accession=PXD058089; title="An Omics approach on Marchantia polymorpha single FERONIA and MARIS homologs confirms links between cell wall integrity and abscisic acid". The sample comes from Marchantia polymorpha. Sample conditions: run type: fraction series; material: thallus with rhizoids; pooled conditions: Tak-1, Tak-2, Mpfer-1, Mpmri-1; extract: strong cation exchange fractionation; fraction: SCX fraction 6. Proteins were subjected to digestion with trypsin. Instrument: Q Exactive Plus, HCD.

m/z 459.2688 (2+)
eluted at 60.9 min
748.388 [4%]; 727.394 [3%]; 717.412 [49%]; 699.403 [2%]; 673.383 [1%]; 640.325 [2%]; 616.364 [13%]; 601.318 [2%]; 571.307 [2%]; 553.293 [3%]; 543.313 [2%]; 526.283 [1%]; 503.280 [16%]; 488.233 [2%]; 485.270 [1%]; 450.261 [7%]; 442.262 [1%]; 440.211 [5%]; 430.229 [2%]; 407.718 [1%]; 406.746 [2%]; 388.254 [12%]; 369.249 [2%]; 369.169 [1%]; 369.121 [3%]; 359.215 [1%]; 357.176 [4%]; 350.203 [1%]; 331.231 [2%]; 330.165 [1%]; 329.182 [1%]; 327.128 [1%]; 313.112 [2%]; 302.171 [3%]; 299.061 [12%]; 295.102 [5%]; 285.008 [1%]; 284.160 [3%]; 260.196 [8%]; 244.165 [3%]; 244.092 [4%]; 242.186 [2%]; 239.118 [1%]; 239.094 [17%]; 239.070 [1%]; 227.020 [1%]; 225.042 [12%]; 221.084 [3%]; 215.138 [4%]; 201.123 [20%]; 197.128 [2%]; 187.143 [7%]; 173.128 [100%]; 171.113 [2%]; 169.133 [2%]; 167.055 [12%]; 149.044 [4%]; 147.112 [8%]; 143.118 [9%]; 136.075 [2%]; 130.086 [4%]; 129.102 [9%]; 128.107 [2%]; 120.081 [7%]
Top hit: SLTLDGALK [0.99]
Mods: none
Molecular formula: C40H72N10O14
Precursor error: +0.1 ppm
Bonds covered: 7 of 8
From protein: U2A'/phosphoprotein 32 family A C-terminal domain-containing protein (AXG93_3444s1140, A0A176VXP0)
Protein's organism: Marchantia polymorpha
Measured neutral mass: 916.523 Da
Order not fixed by the main ion series: S1-L2
Annotation: 173.128 -> a2; 717.412 -> y7; 201.123 -> b2; 503.280 -> y5; 616.364 -> y6; 388.254 -> y4; 129.102 -> y1-H2O; 260.196 -> y2; 147.112 -> y1; 187.143 -> internal-LT-CO; 450.261 -> parent-H2O^2+; 244.092 -> internal-DGA; 130.086 -> y1-NH3; 357.176 -> internal-LDGA; 215.138 -> internal-LT; 302.171 -> b3; 284.160 -> b3-H2O; 406.746 -> y8-H2O^2+; 699.403 -> y7-H2O; 197.128 -> internal-LT-H2O; 331.231 -> y3; 640.325 -> b7-H2O; 242.186 -> y2-H2O; 350.203 -> y7-H2O^2+; 330.165 -> internal-TLD; 485.270 -> y5-H2O